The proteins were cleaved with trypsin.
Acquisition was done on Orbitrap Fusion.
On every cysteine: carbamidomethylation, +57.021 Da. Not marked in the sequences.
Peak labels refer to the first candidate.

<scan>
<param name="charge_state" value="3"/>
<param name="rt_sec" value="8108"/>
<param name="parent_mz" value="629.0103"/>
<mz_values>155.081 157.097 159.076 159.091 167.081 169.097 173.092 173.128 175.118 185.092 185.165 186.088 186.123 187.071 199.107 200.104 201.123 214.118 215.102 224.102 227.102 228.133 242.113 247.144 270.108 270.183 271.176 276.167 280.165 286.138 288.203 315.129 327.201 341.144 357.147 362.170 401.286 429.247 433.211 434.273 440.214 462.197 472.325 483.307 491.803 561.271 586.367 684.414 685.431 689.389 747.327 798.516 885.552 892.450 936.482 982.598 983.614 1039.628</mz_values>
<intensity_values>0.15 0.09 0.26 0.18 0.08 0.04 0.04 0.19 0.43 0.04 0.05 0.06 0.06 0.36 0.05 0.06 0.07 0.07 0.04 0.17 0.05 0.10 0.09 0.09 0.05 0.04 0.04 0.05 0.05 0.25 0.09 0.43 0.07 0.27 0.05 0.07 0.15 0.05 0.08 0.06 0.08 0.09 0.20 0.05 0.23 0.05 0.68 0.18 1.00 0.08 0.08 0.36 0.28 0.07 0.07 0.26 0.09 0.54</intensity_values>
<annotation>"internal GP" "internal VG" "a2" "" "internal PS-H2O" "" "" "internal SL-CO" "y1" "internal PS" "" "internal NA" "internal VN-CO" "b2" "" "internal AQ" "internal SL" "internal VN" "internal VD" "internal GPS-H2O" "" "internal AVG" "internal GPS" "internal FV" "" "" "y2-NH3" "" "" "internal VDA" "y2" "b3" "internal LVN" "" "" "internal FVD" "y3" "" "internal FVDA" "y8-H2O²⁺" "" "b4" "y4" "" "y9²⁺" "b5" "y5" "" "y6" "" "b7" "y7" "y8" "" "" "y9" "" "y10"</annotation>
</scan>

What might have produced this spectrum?
DAQFVDAVGPSLVNALIR, 99%

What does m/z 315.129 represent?
The identity of the m/z 315.129 peak is b3: the first 3 residues (DAQ), charge 1+.

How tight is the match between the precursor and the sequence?
Using the theoretical m/z of 629.0108, one obtains an error of -0.8 ppm.

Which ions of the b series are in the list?
b2, b3, b4, b5 and b7.

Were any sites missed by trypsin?
No missed sites.